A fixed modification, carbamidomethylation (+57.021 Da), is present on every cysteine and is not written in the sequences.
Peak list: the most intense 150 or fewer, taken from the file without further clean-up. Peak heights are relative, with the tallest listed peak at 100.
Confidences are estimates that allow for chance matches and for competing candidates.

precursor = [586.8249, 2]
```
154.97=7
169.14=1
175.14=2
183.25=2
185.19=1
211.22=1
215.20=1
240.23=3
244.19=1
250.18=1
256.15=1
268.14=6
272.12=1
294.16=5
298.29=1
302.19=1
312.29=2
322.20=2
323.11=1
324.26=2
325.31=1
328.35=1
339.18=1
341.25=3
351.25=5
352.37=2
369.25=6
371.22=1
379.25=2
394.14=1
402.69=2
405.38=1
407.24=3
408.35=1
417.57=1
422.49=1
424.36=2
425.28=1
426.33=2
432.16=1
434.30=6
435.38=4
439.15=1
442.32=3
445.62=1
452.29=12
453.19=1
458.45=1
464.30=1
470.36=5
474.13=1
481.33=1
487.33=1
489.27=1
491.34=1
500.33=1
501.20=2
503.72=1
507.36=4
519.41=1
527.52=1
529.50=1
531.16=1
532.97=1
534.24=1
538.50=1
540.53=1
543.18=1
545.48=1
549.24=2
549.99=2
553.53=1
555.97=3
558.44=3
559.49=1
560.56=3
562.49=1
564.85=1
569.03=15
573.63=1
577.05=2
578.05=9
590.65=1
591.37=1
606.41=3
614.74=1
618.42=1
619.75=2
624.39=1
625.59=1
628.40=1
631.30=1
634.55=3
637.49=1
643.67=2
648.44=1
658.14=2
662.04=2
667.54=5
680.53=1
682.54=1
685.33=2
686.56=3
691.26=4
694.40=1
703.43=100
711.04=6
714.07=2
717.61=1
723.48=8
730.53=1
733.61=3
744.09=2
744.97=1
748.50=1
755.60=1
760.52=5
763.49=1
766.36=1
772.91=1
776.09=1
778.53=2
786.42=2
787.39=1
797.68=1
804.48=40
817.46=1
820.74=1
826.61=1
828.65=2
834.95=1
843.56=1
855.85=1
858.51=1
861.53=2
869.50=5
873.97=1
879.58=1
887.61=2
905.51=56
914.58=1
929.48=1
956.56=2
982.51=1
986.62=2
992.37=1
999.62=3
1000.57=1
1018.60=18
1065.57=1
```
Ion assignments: 322.20: y2, 379.25: y3, 507.36: y5, 606.41: y6, 703.43: y7, 804.48: y8, 905.51: y9, 1018.60: y10, 558.44: y11++, 154.97: b2, 268.14: b3, 369.25: b4, 470.36: b5, 723.48: b8, 786.42: y8-H2O, 351.25: b4-H2O, 452.29: b5-H2O, 240.23: a3, 341.25: a4, 442.32: a5, 578.05: precursor-H2O++, 453.19: b5-H2O isotope, 787.39: y8-H2O isotope
Rank 1: GPLTTPVGAGFR
Est. probability: 0.99
Other possibilities: n/a
Modifications: none; Formula: C53H85N15O15; Monoisotopic mass: 1171.6350 Da; Matched intensity: 59%; Neutral mass: 1171.635 Da; Order not fixed by the main ion series: F11-R12

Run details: The sample: run type: fraction series; organism: Candidatus Nanohaloarchaeum antarcticus with Halorubrum lacusprofundi (enrichment co-culture); material: cells (whole cell protein extract); extract: SDS-PAGE gel slice, in-gel trypsin digest; fraction: gel slice 52-95 kDa. For digestion, trypsin was used. Measured on Orbitrap Fusion Lumos. The fragment scans are low resolution (about ±0.5 m/z).